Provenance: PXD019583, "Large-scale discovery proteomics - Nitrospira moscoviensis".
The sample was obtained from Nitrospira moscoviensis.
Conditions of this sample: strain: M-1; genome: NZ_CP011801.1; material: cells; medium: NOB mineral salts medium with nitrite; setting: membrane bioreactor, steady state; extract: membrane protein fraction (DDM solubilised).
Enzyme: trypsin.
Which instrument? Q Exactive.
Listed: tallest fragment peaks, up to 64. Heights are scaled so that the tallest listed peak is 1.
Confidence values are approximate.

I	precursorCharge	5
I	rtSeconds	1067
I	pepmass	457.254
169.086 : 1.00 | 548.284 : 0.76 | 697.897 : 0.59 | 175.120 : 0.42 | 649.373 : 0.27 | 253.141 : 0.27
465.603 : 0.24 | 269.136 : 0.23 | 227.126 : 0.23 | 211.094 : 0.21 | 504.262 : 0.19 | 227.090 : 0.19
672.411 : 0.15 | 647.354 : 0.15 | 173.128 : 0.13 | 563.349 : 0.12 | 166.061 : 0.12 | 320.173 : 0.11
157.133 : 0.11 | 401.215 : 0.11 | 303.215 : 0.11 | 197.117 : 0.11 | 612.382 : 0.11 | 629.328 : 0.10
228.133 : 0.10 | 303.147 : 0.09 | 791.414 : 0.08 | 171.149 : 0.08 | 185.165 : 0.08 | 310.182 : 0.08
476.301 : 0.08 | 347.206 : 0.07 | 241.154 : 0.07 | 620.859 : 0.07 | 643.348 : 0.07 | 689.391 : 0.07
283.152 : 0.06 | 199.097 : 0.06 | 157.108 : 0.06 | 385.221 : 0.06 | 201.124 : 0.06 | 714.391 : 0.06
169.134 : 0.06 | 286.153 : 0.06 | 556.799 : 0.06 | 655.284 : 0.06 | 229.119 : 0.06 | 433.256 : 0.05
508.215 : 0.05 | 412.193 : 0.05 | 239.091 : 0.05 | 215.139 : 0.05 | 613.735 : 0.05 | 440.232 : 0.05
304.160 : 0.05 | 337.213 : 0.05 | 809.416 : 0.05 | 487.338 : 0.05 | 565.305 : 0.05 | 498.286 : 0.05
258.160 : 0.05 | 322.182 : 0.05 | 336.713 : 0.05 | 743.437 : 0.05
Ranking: {"YRLDVSGPPGDQTKRPVLQR": 0.99}
Mods: none
Formula: C99H164N32O30
Calculated monoisotopic mass: 2281.2291 Da
Protein match: Outer membrane lipoprotein-sorting protein (NITMOv2_1466, A0A0K2GAB4)
Protein positions: 183-202
Order not shown by the fragments: Y1-R2, S6-G7, Q12-R15, P16-Q19
Peak labels: 175.12 y1 | 612.38 y5 | 563.35 y9^2+ | 620.86 y10^2+ | 649.37 y11^2+ | 697.90 y12^2+ | 465.60 y12^3+ | 320.17 b2 | 433.26 b3 | 548.28 b4 | 647.35 b5 | 791.41 b7 | 157.11 y1-H2O | 286.15 y2-NH3 | 689.39 y12-NH3^2+ | 303.15 b2-NH3 | 385.22 internal RLD